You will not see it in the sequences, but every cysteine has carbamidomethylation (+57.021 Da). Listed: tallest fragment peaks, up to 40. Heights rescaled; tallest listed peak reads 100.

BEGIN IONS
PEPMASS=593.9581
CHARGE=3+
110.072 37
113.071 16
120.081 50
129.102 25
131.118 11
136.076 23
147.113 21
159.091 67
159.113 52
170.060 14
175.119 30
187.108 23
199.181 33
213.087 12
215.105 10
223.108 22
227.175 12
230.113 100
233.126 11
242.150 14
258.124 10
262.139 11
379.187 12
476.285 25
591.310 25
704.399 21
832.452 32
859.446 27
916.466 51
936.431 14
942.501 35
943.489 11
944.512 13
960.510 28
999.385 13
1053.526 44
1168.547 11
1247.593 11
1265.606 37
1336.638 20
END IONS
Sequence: SVWAAPDHGPCAALATR
P(correct): 0.99
Not ruled out: n/a
Formula: C77H118N24O23S; Theoretical neutral mass: 1778.8522 Da; Error: +0.1 ppm; Explained intensity: 39%; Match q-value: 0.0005; Neutral mass: 1778.852 Da
Interpreted peaks: 175.12: y1, 859.45: y8, 916.47: y9, 1053.53: y10, 1168.55: y11, 1265.61: y12, 1336.64: y13, 187.11: b2, 1247.59: y12-H2O, 159.11: a2, 110.07: H immonium, 159.09: W immonium

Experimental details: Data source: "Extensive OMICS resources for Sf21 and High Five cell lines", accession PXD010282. Organisms in this study: Spodoptera frugiperda and Trichoplusia ni. Sample conditions: strain: Sf21; material: cells; extract: tryptic peptides, high pH reversed-phase prefractionated; method: MaxQuant Andromeda peak list, HCD FTMS. The proteins had been digested by trypsin. Fragment peaks have been charge-reduced to 1+ wherever their charge could be determined.